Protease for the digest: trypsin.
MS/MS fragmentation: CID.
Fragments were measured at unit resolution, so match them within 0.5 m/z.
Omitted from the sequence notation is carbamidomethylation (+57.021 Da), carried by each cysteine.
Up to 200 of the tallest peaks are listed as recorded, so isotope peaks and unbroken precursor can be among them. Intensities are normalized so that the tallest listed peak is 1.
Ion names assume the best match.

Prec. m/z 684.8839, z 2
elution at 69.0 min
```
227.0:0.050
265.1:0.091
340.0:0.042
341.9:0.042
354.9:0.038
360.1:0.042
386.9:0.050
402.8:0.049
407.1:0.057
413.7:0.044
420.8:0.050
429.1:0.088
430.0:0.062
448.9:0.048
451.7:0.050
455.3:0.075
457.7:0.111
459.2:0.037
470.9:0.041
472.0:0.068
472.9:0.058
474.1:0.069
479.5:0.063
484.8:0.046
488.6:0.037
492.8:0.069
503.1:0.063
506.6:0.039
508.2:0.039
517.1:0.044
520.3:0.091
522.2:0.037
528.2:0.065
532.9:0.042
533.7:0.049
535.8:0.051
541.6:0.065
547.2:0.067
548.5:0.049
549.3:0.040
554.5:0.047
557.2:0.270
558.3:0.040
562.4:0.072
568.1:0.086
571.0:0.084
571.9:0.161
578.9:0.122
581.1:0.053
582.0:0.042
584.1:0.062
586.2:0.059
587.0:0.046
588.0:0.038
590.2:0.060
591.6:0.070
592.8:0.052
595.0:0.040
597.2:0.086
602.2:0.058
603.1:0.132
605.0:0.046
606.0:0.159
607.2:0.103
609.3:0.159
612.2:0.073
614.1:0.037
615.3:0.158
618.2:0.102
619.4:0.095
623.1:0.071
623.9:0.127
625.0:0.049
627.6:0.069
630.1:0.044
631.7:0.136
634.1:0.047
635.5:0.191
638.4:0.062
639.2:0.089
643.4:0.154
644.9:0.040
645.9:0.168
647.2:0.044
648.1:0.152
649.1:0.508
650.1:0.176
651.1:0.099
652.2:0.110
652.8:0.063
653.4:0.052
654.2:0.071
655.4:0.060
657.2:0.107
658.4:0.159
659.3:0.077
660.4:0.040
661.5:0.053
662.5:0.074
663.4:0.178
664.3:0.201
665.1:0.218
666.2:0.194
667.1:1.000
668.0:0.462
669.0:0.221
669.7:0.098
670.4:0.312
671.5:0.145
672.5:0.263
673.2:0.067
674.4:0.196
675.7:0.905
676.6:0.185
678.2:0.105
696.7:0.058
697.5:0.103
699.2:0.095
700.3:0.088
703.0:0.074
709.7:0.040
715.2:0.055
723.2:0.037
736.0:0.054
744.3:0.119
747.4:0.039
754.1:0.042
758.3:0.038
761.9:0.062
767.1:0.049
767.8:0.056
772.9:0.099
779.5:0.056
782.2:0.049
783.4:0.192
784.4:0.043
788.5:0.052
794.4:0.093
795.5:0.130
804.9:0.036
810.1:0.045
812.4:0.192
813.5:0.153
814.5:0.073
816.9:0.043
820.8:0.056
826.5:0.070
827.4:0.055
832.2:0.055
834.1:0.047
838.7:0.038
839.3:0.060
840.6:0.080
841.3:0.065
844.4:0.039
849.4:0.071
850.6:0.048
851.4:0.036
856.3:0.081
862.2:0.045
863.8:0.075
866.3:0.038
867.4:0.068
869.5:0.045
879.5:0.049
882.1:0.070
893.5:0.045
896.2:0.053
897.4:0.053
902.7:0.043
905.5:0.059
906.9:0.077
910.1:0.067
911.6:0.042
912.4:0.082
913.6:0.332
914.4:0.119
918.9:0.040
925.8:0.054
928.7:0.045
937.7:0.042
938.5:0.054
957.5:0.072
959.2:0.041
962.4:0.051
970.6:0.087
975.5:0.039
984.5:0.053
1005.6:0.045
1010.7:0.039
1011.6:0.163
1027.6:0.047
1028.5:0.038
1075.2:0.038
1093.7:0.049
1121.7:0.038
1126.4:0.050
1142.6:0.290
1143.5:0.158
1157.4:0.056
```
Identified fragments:
ion	m/z
y5	557.2
y6	670.4
y7	783.4
y8	912.4
y9	1027.6
y10	1142.6
y10 2+	571.9
b5	586.2
b7	812.4
b7-H2O	794.4
precursor-H2O 2+	675.7
y6 iso1	671.5
y9 iso1	1028.5
y10 iso1	1143.5
Candidates:
1. LLDDEILPALEK (90%)
Molecular formula: C62H105N13O21 | Error: -1.1 ppm | Share of listed intensity explained: 16% | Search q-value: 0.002 | Observed mass: 1367.753 Da